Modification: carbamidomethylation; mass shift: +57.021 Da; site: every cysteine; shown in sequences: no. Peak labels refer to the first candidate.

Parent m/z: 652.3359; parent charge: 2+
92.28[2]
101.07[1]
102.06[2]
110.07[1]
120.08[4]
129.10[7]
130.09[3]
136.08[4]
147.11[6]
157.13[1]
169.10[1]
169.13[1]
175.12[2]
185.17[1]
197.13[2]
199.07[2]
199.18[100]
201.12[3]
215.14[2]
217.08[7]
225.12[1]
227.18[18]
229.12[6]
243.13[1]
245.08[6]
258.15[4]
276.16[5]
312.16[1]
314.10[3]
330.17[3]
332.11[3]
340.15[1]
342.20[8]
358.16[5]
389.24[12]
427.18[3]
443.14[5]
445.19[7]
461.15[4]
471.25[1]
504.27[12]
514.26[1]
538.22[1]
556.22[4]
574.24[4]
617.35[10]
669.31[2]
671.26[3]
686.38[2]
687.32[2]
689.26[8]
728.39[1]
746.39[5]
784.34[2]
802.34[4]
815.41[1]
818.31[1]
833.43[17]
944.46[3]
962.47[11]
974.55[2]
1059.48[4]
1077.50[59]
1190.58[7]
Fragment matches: 102.06 is Imm-E | 129.10 is y1-H2O | 130.09 is y1-NH3 | 147.11 is y1 | 199.07 is internal ES-H2O | 199.18 is a2 | 201.12 is internal ID-CO | 215.14 is internal EL-CO | 217.08 is internal ES | 225.12 is internal EL-H2O | 227.18 is b2 | 229.12 is internal ID | 243.13 is internal EL | 245.08 is internal DE | 258.15 is y2-H2O | 276.16 is y2 | 312.16 is internal SEL-H2O | 314.10 is internal DES-H2O | 330.17 is internal SEL | 332.11 is internal DES | 340.15 is internal IDE-H2O | 342.20 is b3 | 358.16 is internal IDE | 389.24 is y3 | 445.19 is internal IDES | 461.15 is internal DESE | 471.25 is b4 | 504.27 is y4 | 617.35 is y5 | 669.31 is b6-H2O | 687.32 is b6 | 728.39 is y6-H2O | 746.39 is y6 | 815.41 is y7-H2O | 833.43 is y7 | 944.46 is y8-H2O | 962.47 is y8 | 1059.48 is y9-H2O | 1077.50 is y9 | 1190.58 is y10
Top candidate: LIDESELDLEK
Reliability: very strong, 99%
Elemental formula: C56H94N12O23 | Error: +1.4 ppm | Bond coverage: 10 of 10 | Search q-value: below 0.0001 | Observed mass: 1302.657 Da

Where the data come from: Species sampled: Fusarium graminearum. Experimental condition: extract: stress granule-enriched fraction. The protease used was trypsin. Measurements were performed with Q Exactive as the instrument.